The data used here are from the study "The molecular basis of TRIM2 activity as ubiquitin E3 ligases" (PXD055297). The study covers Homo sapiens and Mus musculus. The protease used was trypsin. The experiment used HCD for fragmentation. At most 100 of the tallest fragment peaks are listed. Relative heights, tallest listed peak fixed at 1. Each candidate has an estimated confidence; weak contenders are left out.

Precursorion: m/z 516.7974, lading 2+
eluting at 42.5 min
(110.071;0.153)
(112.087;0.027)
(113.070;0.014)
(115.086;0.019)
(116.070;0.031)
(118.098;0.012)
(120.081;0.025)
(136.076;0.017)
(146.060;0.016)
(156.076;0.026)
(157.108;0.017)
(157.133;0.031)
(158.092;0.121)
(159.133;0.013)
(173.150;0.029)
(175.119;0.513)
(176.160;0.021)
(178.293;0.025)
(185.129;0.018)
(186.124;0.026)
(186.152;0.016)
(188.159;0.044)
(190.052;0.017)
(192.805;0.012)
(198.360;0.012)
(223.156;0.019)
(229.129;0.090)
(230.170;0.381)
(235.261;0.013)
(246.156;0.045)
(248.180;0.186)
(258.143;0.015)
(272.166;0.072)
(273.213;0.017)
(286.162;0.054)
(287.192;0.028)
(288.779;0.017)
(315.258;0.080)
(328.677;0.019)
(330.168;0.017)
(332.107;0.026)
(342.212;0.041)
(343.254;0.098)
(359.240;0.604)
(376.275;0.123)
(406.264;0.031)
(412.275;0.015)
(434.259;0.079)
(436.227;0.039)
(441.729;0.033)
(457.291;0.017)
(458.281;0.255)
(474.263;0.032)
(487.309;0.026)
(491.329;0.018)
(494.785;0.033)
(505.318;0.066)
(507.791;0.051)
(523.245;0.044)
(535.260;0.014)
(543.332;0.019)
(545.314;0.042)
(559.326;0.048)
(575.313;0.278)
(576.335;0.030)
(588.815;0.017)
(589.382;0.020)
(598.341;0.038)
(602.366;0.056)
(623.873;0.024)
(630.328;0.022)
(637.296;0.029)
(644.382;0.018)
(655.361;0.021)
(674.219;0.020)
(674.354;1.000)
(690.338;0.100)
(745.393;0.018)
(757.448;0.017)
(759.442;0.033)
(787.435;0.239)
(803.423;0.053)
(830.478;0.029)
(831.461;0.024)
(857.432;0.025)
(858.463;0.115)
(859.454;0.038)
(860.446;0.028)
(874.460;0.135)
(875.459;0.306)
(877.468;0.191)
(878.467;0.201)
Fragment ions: 112.087 is R-NH3 immonium, 157.108 is y1-H2O, 157.133 is LA-CO internal, 158.092 is y1-NH3, 175.119 is y1, 185.129 is LA internal, 229.129 is y2-NH3, 230.170 is whole tag, 246.156 is y2, 315.258 is a1, 332.107 is DTD internal, 342.212 is y3-NH3, 343.254 is b1, 359.240 is y3, 458.281 is b2, 474.263 is y4, 507.791 is p-H2O++, 559.326 is b3, 575.313 is y5, 674.354 is b4, 690.338 is y6, 759.442 is a5, 787.435 is b5
Peptide call: (tmt)-LDTDLAR
Match probability: 99%
Chemical formula: C41[13C]4H78N11[15N]O15; Precursor error: -1.1 ppm; Explained intensity: 57%; Bond coverage: 6 of 6; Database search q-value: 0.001; Measured neutral mass: 1031.580 Da; Order taken from the database: none